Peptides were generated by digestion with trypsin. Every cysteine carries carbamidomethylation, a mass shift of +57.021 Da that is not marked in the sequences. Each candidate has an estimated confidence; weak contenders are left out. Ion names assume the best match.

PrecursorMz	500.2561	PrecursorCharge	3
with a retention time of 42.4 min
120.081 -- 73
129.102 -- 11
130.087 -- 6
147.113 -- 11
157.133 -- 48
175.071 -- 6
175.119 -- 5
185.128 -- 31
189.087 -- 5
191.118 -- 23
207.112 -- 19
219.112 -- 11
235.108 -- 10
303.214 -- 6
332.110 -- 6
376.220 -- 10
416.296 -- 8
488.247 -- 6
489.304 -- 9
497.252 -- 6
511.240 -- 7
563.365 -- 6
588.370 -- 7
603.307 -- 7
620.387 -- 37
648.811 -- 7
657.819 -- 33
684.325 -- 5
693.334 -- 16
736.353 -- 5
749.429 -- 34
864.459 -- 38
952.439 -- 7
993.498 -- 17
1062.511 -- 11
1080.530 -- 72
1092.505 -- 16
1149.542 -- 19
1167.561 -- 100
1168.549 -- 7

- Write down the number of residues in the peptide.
  A total of 13 residues.

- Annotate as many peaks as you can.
  120.081: imm. F
129.102: y1-18
130.087: y1-17
147.113: y1
157.133: a2
175.071: int(SS)
185.128: b2
191.118: int(AF-28)
207.112: int(FS-28)
219.112: int(AF)
235.108: int(FS)
303.214: y2
332.110: int(SED)
416.296: y3
488.247: b5-18
497.252: y8^2+
563.365: y4
620.387: y5
648.811: y11-18^2+
657.819: y11^2+
693.334: y12^2+
749.429: y6
864.459: y7
993.498: y8
1062.511: y9-18
1080.530: y9
1149.542: y10-18
1167.561: y10

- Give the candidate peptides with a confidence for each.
    IAFSSEDEGFLRK	secure, 99%

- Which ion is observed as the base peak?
  At m/z 1167.561 the ion is y10, which denotes the last 10 residues (SSEDEGFLRK), charge 1+.

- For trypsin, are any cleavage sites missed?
  1 found, after R12.

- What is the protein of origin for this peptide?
  Chitin synthase A (SMACR_01799, A0A8S9A0I3), residues 457 to 469.